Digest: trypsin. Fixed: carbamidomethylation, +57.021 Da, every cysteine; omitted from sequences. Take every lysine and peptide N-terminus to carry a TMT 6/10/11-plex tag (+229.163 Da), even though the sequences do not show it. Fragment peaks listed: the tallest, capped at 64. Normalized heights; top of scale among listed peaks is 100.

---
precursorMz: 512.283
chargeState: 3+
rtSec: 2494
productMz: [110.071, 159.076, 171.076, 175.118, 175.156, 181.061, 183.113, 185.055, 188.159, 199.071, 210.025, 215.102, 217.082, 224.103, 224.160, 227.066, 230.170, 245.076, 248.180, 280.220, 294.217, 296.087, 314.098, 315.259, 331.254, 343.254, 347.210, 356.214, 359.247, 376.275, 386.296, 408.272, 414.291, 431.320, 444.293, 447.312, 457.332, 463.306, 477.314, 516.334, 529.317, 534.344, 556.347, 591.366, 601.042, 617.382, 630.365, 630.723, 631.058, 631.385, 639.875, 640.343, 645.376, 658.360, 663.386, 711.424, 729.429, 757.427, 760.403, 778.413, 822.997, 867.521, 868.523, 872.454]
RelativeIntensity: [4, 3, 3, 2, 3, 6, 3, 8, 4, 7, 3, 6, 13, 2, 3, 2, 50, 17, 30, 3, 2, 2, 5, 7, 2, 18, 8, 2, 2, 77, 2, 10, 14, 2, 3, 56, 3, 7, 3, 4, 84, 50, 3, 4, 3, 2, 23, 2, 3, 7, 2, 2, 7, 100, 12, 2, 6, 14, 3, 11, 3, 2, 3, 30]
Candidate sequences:
1. LADEVDESAK: confident, 99%
Modifications: only the fixed ones
Elemental formula: C60[13C]8H113N13[15N]2O24
Bonds covered: 9 of 9
Residues the ladder does not order: none
Fragment annotation: 658.360 b4 | 529.317 b3 | 376.275 y1 | 447.312 y2 | 534.344 y3 | 230.170 intact tag | 872.454 b6 | 630.365 a4 | 343.254 b1 | 245.076 internal-DE | 757.427 b5 | 414.291 b2 | 217.082 internal-ES | 663.386 y4 | 778.413 y5 | 315.259 a1 | 199.071 internal-ES-H2O | 645.376 y4-H2O | 729.429 a5 | 215.102 internal-VD | 516.334 y3-H2O | 224.160 y2(2+) | 760.403 y5-H2O | 159.076 internal-SA | 386.296 a2 | 227.066 internal-DE-H2O | 640.343 b4-H2O | 359.247 y1-NH3